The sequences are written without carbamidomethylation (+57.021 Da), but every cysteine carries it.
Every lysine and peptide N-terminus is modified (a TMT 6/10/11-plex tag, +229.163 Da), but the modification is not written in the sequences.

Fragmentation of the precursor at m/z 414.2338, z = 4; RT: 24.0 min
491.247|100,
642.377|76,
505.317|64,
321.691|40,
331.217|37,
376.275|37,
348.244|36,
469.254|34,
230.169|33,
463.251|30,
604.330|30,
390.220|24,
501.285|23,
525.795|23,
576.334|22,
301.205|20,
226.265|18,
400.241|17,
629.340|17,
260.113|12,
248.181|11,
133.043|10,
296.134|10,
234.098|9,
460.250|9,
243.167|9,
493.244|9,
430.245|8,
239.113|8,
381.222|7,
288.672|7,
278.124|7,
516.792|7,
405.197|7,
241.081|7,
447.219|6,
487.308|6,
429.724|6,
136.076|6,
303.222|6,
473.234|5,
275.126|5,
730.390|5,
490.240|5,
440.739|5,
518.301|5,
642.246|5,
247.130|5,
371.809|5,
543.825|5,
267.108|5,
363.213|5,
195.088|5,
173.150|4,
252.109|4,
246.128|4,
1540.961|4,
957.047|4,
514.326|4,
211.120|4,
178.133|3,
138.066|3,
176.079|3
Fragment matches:
376.275: y_1 +K
505.317: y_2 +E
642.377: y_3 +H
321.691: y_3^2
390.220: y_4^2 +H
469.254: y_6^2 +GT
525.795: y_7^2 +L
331.217: b_1 +T
491.247: b_2 +C
604.330: b_3 +I
487.308: y_2-H2O
460.250: y_6-H2O^2
516.792: y_7-H2O^2
473.234: b_2-H2O
303.222: a_1
463.251: a_2
576.334: a_3
211.120: int. TH-CO
239.113: int. TH
247.130: int. HH-CO
267.108: int. HE
275.126: int. HH
278.124: int. GTH-H2O
296.134: int. GTH
133.043: imm C(cam)
230.169: tag ion
Potential peptides:
1. TCILGTHHEK	very high
PTMs: only the fixed ones
Formula: C66[13C]8H122N18[15N]2O20S
Species: Homo sapiens
Order not shown by the fragments: G5-T6

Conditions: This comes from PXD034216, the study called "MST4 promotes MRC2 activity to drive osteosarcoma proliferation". The specimen is from Homo sapiens. Recorded for this sample: strain: SaOS-2; material: osteosarcoma cells; tmt mix: MST4 overexpression and empty vector control, three replicates each. Proteins were proteolysed with trypsin. Recorded with HCD fragmentation (instrument: Orbitrap Fusion).